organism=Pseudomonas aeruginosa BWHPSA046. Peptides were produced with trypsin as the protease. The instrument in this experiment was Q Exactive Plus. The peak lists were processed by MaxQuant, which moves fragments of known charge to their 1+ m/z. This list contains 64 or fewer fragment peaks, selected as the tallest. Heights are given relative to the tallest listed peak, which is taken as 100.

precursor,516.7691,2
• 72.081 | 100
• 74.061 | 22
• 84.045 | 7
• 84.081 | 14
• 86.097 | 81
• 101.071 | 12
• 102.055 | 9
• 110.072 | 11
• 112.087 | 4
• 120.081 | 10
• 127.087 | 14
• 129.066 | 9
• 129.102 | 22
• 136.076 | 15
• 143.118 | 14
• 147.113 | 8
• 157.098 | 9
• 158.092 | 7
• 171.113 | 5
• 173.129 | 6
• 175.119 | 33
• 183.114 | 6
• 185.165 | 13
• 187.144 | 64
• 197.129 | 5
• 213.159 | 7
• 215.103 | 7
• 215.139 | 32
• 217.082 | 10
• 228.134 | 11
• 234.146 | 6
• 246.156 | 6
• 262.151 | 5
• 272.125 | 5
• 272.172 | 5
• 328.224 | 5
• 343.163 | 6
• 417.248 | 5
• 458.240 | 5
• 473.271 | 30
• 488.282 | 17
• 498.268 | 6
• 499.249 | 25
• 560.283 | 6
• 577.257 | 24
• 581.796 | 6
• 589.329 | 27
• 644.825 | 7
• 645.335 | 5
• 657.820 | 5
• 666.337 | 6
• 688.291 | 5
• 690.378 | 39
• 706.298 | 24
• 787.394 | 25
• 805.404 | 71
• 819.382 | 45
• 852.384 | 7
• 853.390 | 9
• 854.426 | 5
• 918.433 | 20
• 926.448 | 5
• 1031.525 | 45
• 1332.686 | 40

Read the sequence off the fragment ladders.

The precursor, m/z 516.7691 with charge state 2+, has neutral mass 1031.524 Da.

y fragments, read from the C-terminus, starting with one water and one proton (19.018):
y1 175.119: +156.101 = R
y3 417.248: +242.129 = a mass that would fit E + L/I, or K + N
y4 488.282: +71.034 = A
y5 589.329: +101.047 = T
y6 690.378: +101.049 = T
y7 805.404: +115.026 = D
Last y ion to MH+: 227.13 = a mass that would fit A + R, or L/I + N, or Q + V

b ladder as read from the N-terminus, with a proton (1.007) as the base:
b ion 129.066: +128.059 = a mass that would fit Q, or A + G
b ion 228.134: +99.068 = V
b ion 343.163: +115.029 = D

From these steps alone: <gap 128.059>VDTTA<gap 242.129>R.

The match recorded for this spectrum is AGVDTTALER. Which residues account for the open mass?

128.059 Da is AG, whose residues add up to 128.059.
242.129 Da is LE, whose residues add up to 242.127.
The peptide's calculated mass is 1031.525 Da.

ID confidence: confident, 99%
Peak labels:
| m/z | ion |
|---|---|
| 72.08 | imm. V |
| 74.06 | imm. T |
| 84.05 | imm. E-H2O |
| 86.10 | imm. L/I |
| 101.07 | a2 |
| 102.06 | imm. E |
| 112.09 | imm. R-NH3 |
| 129.07 | b2 |
| 158.09 | y1-NH3 |
| 175.12 | y1 |
| 228.13 | b3 |
| 272.13 | internal-GVD |
| 343.16 | b4 |
| 417.25 | y3 |
| 488.28 | y4 |
| 589.33 | y5 |
| 690.38 | y6 |
| 787.39 | y7-H2O |
| 805.40 | y7 |